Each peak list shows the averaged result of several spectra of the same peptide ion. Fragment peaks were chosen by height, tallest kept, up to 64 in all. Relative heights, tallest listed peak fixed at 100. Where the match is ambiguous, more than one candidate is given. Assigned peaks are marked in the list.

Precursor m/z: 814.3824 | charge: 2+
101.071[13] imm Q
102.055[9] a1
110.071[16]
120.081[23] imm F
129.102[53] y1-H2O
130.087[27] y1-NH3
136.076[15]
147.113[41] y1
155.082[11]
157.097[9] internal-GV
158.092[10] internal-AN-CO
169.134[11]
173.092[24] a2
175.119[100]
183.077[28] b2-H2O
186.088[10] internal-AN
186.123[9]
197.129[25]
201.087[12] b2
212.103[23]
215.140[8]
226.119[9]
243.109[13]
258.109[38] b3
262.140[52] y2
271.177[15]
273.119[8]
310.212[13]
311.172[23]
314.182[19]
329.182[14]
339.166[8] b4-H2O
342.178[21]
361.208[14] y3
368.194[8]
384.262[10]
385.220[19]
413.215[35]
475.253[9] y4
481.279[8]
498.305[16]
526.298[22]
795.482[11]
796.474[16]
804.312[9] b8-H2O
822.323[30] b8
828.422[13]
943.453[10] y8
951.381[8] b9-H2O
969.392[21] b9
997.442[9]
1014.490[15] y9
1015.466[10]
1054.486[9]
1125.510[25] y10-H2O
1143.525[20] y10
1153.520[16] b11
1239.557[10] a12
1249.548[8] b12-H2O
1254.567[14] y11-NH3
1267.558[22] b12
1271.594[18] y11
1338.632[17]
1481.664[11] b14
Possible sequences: {"EAGVQEADFLANVDK with a sodium ion in place of a proton (+21.982 Da); the site is not settled": "99%"}
Source protein: Bifunctional aldehyde-alcohol dehydrogenase AdhE (adhE, P0A9Q7)

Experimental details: The analysed material came from Escherichia coli. Fragmentation method: HCD.